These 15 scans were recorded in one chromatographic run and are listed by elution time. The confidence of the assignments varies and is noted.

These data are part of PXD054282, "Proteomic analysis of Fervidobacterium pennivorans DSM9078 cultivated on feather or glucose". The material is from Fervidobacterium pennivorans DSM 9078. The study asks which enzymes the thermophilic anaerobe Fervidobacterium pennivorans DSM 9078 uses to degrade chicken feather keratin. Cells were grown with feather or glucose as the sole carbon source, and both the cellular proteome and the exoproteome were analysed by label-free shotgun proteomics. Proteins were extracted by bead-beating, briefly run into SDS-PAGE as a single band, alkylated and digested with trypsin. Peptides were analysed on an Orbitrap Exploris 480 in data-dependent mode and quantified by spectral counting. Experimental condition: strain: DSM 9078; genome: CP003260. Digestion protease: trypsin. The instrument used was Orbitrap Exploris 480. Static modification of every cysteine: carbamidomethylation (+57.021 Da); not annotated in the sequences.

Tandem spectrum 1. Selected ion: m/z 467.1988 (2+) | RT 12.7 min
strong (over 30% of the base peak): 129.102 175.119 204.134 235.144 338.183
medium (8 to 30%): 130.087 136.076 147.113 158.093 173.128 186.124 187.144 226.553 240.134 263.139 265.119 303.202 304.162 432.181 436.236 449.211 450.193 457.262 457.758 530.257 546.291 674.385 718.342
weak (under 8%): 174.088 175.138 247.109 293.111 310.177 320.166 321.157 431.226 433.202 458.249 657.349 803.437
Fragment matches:
y1 175.119
y2 304.162
y3 433.202
y4 530.257
y1-NH3 158.093
a2 174.088
Match: NSSDPEER
Posterior probability: 0.70
Other contenders: none close
Measured neutral mass: 932.383 Da

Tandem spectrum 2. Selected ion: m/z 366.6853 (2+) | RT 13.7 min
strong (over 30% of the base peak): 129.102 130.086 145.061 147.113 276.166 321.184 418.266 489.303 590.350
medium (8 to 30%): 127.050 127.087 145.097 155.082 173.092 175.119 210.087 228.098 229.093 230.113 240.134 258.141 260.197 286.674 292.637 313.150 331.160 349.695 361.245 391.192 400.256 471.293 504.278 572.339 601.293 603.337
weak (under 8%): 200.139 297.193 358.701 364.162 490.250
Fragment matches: none made
Match: unidentified
Measured neutral mass: 731.356 Da

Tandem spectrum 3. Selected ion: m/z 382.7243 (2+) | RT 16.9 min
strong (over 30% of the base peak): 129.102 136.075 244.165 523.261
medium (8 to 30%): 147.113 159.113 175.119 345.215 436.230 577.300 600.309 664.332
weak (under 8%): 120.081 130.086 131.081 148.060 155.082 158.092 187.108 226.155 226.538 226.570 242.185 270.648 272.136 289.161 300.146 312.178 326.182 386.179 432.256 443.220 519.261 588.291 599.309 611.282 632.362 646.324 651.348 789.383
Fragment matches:
y1 175.119
y3 289.161
y4 436.230
y5 523.261
y6++ 326.182
b2 242.185
y1-NH3 158.092
y3-NH3 272.136
immonium F 120.081
Match: LKSFGGR
Posterior probability: 0.90
Other contenders: none close
Calculated mass: 763.4341 Da
Share of listed intensity explained: 25%
Measured neutral mass: 763.434 Da
Order not fixed by the main ion series: none

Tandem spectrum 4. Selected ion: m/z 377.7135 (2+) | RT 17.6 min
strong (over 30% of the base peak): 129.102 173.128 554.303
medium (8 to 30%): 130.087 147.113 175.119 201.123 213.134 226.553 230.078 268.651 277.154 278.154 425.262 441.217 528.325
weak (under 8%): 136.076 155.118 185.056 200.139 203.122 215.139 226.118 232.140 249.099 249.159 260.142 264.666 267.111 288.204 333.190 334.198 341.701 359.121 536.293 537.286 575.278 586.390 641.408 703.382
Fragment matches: none made
Match: none found
Measured neutral mass: 753.412 Da

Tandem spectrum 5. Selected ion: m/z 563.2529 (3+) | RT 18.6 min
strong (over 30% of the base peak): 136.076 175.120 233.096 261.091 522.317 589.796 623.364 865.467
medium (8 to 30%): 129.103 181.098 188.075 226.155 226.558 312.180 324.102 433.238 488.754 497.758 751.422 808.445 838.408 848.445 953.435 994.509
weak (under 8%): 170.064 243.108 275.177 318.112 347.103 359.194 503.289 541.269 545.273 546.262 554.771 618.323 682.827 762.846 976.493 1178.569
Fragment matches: none made
Match: none found
Measured neutral mass: 1686.737 Da

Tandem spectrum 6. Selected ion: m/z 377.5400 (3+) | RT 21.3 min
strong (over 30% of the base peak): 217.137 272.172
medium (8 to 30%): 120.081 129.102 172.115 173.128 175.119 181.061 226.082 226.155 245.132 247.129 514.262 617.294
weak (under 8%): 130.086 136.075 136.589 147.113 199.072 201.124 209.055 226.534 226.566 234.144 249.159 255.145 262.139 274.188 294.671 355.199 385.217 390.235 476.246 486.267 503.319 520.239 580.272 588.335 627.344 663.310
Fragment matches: none made
Match: not identified
Measured neutral mass: 1129.598 Da

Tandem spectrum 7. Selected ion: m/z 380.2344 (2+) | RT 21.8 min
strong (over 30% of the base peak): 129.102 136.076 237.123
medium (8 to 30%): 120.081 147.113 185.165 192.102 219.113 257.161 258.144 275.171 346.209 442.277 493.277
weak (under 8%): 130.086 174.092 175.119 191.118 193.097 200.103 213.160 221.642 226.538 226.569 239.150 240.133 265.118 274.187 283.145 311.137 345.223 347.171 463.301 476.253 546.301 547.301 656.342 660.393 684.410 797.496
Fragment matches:
y1 147.113
y5 547.301
y6 660.393
b2 213.160
y1-H2O 129.102
y1-NH3 130.086
y2-H2O 258.144
a2 185.165
Match: VLTAVEK
Posterior probability: 0.55
Other contenders: none close
Measured neutral mass: 758.454 Da
Probably mixed in: VLKLNKPAVR, 3+, precursor 379.92. Ions: y1 175.119, y2 274.187, y3 345.223, y4 442.277, y6 684.410, y7 797.496

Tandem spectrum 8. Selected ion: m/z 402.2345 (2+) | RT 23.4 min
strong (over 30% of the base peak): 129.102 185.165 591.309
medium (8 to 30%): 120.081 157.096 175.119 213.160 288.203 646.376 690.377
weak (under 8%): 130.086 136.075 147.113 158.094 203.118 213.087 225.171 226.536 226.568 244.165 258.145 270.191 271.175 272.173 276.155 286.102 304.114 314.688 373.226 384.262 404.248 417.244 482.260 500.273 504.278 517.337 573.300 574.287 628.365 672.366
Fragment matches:
y1 175.119
y2 288.203
y3 417.244
y4 504.278
y5 591.309
y6 690.377
b2 213.160
y1-NH3 158.094
y2-H2O 270.191
y2-NH3 271.175
y5-H2O 573.300
y5-NH3 574.287
y6-H2O 672.366
a2 185.165
internal SSE-H2O 286.102
internal SSE 304.114
Match: LVSSEIR
Posterior probability: 0.98
Other contenders: none close
Calculated mass: 802.4549 Da
Share of listed intensity explained: 61%
Measured neutral mass: 802.454 Da
Order not fixed by the main ion series: none

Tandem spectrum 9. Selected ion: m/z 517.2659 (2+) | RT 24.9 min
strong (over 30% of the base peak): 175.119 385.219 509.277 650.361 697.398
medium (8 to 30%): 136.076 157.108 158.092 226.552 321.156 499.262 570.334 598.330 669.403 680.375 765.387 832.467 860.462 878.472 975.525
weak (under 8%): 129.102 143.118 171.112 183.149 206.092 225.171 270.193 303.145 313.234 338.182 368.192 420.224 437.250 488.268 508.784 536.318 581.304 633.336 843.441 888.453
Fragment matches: none made
Match: none found
Measured neutral mass: 1032.517 Da
Part of the spectrum fits: RLDNVVYR, 2+, precursor 517.79. Ions: y1 175.119, b2 270.193, y2 338.182, b3 385.219, y3 437.250, b4 499.262, y4 536.318, b5 598.330, y5 650.361, b6 697.398, y6 765.387, b7 860.462, y7 878.472

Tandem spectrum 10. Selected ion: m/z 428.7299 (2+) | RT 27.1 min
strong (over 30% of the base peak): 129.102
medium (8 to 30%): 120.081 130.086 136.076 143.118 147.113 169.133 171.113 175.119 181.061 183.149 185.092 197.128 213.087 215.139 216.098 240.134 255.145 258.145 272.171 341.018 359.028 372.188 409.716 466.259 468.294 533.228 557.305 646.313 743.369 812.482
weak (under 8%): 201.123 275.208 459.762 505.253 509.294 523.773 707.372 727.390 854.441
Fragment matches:
y1 175.119
y4 533.228
y5 646.313
y6 743.369
y6++ 372.188
a2 183.149
Match: LPLDENR
Posterior probability: 0.80
Other contenders: none close
Measured neutral mass: 855.445 Da

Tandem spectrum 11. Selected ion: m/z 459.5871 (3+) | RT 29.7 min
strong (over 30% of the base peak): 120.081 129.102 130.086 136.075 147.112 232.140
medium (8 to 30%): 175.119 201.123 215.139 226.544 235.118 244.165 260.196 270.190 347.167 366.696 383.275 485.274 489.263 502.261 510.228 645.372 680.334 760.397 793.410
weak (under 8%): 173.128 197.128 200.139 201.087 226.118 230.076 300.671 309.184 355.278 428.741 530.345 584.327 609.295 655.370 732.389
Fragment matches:
y1 147.112
y2 260.196
y4 489.263
y5++ 309.184
y6 732.389
y6++ 366.696
b2 270.190
b3 383.275
b4 530.345
b5 645.372
b6 760.397
b8++ 502.261
y1-H2O 129.102
y1-NH3 130.086
y5-NH3++ 300.671
a3 355.278
internal DN 230.076
immonium F 120.081
Match: RIIFDDKDNIK
Posterior probability: 0.98
Other contenders: none close
Calculated mass: 1375.7460 Da
Share of listed intensity explained: 57%
Measured neutral mass: 1375.739 Da
Order not fixed by the main ion series: R1-I2
Probably mixed in: IPHHVLAVYDGR, 3+, precursor 459.58. Ions: y1 175.119, y2 232.140, y3 347.167, y4 510.228, b5 584.327, y5 609.295, y6 680.334

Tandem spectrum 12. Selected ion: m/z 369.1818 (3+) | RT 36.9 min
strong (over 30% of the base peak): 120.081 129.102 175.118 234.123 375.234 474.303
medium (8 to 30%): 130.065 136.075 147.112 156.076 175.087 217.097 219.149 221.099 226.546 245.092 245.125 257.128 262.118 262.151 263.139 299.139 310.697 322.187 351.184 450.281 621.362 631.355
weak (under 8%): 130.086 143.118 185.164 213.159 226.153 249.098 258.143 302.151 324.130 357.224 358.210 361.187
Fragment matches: none made
Match: unknown
Measured neutral mass: 1104.524 Da

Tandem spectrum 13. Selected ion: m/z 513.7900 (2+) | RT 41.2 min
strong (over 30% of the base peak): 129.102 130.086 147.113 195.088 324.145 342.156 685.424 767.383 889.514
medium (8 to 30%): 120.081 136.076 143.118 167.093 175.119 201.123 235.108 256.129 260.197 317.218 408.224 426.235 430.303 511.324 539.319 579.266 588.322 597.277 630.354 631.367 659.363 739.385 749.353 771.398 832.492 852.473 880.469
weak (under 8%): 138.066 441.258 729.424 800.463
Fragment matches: none made
Match: no confident match
Measured neutral mass: 1025.565 Da

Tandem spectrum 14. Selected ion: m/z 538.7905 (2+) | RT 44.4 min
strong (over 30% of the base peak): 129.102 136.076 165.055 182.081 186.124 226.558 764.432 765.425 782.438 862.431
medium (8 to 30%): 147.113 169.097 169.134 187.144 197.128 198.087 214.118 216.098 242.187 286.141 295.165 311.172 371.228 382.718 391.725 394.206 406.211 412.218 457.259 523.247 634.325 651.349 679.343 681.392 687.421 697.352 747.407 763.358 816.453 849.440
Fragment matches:
y6 687.421
y7 816.453
y8++ 457.259
immonium Y 136.076
Match: YPEASQIIR
Posterior probability: 0.70
Other contenders: none close
Measured neutral mass: 1075.566 Da

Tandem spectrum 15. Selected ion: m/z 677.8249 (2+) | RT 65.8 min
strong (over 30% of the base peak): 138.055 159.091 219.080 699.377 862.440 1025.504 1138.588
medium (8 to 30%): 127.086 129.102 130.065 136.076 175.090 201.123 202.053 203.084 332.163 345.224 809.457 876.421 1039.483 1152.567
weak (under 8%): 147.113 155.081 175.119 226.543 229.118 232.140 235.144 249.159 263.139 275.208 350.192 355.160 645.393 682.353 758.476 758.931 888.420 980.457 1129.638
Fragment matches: none made
Match: not identified
Measured neutral mass: 1353.635 Da